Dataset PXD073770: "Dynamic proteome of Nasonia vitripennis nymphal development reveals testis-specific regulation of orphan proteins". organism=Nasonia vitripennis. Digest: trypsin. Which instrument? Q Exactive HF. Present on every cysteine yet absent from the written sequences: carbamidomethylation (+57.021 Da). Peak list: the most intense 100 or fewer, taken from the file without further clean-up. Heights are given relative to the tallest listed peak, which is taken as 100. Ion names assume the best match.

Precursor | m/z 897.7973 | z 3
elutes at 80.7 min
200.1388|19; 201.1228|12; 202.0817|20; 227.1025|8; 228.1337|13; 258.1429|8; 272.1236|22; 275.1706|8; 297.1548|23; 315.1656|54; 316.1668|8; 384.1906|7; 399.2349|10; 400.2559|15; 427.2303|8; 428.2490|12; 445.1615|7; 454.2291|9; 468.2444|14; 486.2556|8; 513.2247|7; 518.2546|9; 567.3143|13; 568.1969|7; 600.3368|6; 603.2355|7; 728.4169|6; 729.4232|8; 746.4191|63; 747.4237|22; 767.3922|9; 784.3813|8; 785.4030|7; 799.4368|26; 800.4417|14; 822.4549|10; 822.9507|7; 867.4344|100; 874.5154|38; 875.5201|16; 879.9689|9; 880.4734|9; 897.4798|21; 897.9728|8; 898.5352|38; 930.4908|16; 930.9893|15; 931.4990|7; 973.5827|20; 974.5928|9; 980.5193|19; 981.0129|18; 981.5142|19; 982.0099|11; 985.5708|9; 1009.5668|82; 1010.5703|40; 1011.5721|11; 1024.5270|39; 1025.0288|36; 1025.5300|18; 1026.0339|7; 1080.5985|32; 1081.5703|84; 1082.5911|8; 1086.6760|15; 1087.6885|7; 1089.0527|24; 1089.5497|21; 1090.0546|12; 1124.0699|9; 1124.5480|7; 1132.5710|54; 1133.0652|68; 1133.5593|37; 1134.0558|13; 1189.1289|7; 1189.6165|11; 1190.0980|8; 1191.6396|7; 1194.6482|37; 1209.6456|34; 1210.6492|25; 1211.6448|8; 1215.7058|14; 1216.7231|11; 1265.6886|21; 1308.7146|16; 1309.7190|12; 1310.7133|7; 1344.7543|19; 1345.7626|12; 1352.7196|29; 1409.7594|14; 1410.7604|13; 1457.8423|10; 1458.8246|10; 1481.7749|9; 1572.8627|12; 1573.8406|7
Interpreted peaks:
  201.1228 b2
  228.1337 int GAV
  258.1429 y2-17
  275.1706 y2
  297.1548 b3-18
  315.1656 b3
  316.1668 b3 iso1
  400.2559 a4
  428.2490 b4
  729.4232 y13(2+)
  746.4191 y7
  747.4237 y7 iso1
  822.4549 y15(2+)
  822.9507 y15(2+) iso1
  874.5154 y8
  875.5201 y8 iso1
  879.9689 y16(2+)
  880.4734 y16(2+) iso1
  930.4908 y17(2+)
  930.9893 y17(2+) iso1
  931.4990 y17(2+) iso2
  973.5827 y9
  974.5928 y9 iso1
  1024.5270 y19(2+)
  1025.0288 y19(2+) iso1
  1025.5300 y19(2+) iso2
  1026.0339 y19(2+) iso3
  1086.6760 y10
  1087.6885 y10 iso1
  1089.0527 y20(2+)
  1089.5497 y20(2+) iso1
  1090.0546 y20(2+) iso2
  1124.0699 b21(2+)
  1132.5710 y21(2+)
  1133.0652 y21(2+) iso1
  1133.5593 y21(2+) iso2
  1134.0558 y21(2+) iso3
  1189.1289 y22(2+)
  1215.7058 y11
  1344.7543 y12
  1345.7626 y12 iso1
  1457.8423 y13
  1572.8627 y14
Proposed sequence: ISNLSESTTDADLEELVKPFGAVQK
Confidence: confident, 99%
Mods: none | Molecular formula: C117H191N29O43 | Calculated mass: 2690.3651 Da | Error: +1.9 ppm | Bonds covered: 18 of 24 | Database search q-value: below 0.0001 | Source protein: Eukaryotic translation initiation factor 3 subunit G (100114043, A0A7M7G851) | Protein positions: 206-230 | Protein's organism: Nasonia vitripennis | Order not shown by the fragments: I1-S2, S7-T8, P19-G21, A22-V23, Q24-K25